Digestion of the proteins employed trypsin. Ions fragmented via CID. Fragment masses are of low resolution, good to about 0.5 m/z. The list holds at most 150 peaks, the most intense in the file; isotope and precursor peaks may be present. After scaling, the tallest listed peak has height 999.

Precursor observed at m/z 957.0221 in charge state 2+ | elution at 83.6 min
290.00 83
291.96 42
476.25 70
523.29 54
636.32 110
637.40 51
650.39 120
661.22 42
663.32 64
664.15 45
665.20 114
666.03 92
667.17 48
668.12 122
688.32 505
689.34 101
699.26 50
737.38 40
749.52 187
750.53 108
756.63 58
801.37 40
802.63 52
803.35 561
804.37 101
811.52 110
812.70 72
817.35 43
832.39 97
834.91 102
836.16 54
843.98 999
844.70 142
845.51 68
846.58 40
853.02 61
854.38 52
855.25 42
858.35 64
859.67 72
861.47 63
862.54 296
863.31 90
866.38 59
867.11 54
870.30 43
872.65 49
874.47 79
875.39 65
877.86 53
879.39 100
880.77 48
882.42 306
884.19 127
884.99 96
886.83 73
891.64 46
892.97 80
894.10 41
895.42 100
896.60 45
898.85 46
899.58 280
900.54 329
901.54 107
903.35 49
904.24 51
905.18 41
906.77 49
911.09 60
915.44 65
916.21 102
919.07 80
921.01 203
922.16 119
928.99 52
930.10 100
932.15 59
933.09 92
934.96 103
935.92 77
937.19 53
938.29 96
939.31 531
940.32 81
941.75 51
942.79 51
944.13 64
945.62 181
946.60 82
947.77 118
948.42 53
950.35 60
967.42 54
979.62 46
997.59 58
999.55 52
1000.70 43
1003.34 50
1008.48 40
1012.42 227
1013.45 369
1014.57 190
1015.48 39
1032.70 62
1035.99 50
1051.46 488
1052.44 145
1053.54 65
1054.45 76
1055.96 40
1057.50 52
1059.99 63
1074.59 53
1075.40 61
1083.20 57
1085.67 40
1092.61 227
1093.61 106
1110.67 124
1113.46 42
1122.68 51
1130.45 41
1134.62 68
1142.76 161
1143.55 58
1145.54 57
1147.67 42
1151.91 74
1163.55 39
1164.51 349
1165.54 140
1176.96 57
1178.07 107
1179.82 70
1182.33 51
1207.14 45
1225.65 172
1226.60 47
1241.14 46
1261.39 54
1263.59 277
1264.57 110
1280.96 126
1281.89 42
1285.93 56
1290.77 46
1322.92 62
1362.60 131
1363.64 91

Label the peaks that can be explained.
476.25  y4
688.32  y6
803.35  y7
950.35  y8
1051.46  y9
1164.51  y10
1263.59  y11
1362.60  y12
843.98  y15(2+)
900.54  y16(2+)
650.39  b6
749.52  b7
862.54  b8
1110.67  b10
1225.65  b11
945.62  b9-H2O
1092.61  b10-H2O
523.29  a5
689.34  y6 M+1
750.53  b7 M+1
804.37  y7 M+1
1052.44  y9 M+1
1165.54  y10 M+1
1226.60  b11 M+1
1264.57  y11 M+1
1363.64  y12 M+1

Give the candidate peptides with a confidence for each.
ILPNIVVLTFDPDSDVR
Certainty: very high

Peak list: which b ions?
b6, b7, b8, b10 and b11.

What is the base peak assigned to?
The ion y15(2+) gives the peak at m/z 843.98; it corresponds to the last 15 residues (PNIVVLTFDPDSDVR), charge 2+.

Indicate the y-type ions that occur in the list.
y4, y6, y7, y8, y9, y10, y11, y12, y15 and y16.